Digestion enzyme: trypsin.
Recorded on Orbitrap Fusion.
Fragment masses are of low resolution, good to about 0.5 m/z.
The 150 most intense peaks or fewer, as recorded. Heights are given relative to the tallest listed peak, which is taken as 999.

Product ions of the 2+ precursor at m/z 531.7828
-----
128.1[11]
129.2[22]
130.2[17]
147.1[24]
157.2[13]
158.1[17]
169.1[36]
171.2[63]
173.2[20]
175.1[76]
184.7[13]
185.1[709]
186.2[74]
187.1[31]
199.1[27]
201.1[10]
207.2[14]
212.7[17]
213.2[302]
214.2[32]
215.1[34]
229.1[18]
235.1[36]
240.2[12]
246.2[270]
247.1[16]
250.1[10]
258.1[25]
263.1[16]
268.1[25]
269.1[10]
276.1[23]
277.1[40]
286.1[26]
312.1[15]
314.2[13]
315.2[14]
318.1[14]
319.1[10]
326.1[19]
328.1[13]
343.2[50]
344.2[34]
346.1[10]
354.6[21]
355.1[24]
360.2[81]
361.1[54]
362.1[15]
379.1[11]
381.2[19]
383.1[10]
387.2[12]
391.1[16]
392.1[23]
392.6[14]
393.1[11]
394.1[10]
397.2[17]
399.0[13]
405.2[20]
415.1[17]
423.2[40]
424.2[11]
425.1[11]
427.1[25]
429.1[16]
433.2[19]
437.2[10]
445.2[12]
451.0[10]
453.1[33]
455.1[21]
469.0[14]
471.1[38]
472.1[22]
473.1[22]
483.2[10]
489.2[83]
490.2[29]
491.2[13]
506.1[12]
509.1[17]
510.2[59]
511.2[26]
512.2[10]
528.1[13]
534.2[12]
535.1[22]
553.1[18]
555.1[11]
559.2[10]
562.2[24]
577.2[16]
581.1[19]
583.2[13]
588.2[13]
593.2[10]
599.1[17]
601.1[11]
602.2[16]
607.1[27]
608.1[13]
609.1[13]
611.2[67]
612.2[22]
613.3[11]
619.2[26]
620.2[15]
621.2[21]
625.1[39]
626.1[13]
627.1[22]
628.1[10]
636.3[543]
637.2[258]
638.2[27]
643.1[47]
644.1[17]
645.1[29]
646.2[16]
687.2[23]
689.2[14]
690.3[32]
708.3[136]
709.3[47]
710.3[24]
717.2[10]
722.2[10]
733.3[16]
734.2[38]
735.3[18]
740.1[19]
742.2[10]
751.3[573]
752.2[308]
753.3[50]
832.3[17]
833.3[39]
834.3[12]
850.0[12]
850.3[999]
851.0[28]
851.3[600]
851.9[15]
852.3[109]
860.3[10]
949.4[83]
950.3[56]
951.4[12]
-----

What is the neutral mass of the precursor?
First m/z − 1.00728, then × 2: 1061.551 Da.

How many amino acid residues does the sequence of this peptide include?
Peptide length = 9 residues.

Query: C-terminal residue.
Arginine (R).

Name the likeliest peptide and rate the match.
{"LVVDFENAR": "99%"}

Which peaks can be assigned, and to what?
175.1,y1
185.1,a2
213.2,b2
246.2,y2
343.2,y3-NH3
360.2,y3
471.1,y4-H2O
489.2,y4
490.2,y4 M+1
619.2,y5-NH3
636.3,y5
637.2,y5 M+1
734.2,y6-NH3
735.3,y6-NH3 M+1
751.3,y6
752.2,y6 M+1
850.3,y7
949.4,y8
950.3,y8 M+1

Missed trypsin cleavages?
Count: 0.

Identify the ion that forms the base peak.
That's y7 at m/z 850.3, in other words the last 7 residues (VDFENAR), charge 1+.

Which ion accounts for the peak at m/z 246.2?
The peak at m/z 246.2 is the ion y2, which here means the last 2 residues (AR), charge 1+.